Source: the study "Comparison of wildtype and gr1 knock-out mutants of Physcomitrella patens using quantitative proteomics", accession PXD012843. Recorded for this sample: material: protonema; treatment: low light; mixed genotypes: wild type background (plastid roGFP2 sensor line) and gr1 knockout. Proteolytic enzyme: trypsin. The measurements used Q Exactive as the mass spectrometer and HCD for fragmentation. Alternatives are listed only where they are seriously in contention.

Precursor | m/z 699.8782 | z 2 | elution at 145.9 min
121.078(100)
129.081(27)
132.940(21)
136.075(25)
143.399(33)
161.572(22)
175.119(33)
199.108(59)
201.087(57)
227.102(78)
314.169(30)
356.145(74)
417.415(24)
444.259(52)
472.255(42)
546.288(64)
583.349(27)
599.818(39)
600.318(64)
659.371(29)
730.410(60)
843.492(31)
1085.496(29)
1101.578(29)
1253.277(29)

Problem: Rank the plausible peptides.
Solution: LSPEELAILEER, 99%

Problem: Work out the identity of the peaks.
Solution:
  175.119 y1
  314.169 ELA internal
  356.145 PEE internal
  546.288 y4
  599.818 y10++
  659.371 y5
  730.410 y6
  843.492 y7
  1101.578 y9

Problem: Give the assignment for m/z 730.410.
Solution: m/z 730.410: y6, the last 6 residues (AILEER), charge 1+.

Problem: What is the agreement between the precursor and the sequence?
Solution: The computed m/z is 699.8774; the error is therefore +1.2 ppm.

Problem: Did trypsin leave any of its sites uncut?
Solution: Missed sites: 0.